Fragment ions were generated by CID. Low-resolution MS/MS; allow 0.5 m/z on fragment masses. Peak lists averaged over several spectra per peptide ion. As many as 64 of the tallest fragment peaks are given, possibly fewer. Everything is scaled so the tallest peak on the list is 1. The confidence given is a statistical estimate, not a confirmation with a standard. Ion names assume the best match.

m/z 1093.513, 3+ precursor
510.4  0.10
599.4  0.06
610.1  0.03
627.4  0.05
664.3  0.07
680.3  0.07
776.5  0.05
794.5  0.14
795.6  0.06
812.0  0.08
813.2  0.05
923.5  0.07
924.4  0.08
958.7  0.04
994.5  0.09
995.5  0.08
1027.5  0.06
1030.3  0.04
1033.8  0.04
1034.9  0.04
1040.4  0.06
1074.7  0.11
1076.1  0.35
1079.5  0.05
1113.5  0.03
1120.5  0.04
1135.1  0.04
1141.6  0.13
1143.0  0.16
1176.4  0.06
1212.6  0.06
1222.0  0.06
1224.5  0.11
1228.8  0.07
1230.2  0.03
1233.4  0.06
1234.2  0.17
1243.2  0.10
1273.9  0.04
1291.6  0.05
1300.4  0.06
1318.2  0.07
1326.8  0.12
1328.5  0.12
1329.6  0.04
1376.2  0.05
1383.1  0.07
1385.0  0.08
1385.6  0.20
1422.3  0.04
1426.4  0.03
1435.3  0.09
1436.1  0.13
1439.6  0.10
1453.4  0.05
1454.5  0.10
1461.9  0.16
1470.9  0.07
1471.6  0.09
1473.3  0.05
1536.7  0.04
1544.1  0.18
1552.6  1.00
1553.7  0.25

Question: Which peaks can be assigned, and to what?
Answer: y4 = 510.4; y6 = 680.3; y7 = 794.5; y8 = 923.5; y9 = 994.5; y10 = 1141.6; y11 = 1212.6; b5 = 627.4; b10 = 1113.5; b13 = 1439.6; b20++ = 1143.0; b22++ = 1243.2; b24++ = 1328.5; b25++ = 1385.6; b26++ = 1436.1; b27++ = 1471.6; b28++ = 1552.6; y7-H2O = 776.5; y19-H2O++ = 1074.7; b25-H2O++ = 1376.2; y24++ or b12 = 1326.8; y7 M+1 = 795.6

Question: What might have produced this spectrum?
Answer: QQEQLSVNGENVIDSFDYAFAENGLTAYR
Match confidence: 99%

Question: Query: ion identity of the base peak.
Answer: m/z 1552.6 is labelled b28++, which refers to the first 28 residues (QQEQLSVNGENVIDSFDYAFAENGLTAY), charge 2+.

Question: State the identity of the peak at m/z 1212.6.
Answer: m/z 1212.6 corresponds to y11, i.e. the last 11 residues (AFAENGLTAYR), charge 1+.